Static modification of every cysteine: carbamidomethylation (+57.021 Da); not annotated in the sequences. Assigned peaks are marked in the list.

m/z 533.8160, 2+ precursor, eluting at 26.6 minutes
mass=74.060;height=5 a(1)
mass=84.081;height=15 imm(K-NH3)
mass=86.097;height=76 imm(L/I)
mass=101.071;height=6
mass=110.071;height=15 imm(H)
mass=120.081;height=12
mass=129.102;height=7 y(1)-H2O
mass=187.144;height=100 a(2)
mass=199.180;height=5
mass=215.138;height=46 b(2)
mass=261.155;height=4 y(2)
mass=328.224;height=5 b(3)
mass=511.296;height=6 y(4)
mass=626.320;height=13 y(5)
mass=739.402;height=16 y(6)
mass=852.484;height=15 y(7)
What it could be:
#1 TLILDLHNK - very strong
Elemental formula: C48H83N13O14
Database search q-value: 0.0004
Source protein: Cysteine-rich venom protein (A0A646QCK6)
Location: 37-45
Stretches of unproven order: T1-L2, L6-H7, N8-K9

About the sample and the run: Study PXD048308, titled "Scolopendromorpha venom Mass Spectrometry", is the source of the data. Experimental condition: organism: Hemiscolopendra marginata; material: whole venom; extract: tryptic digest with spiked E. coli protein standards. Digestion enzyme: trypsin. Measurements were performed with Q Exactive HF as the instrument.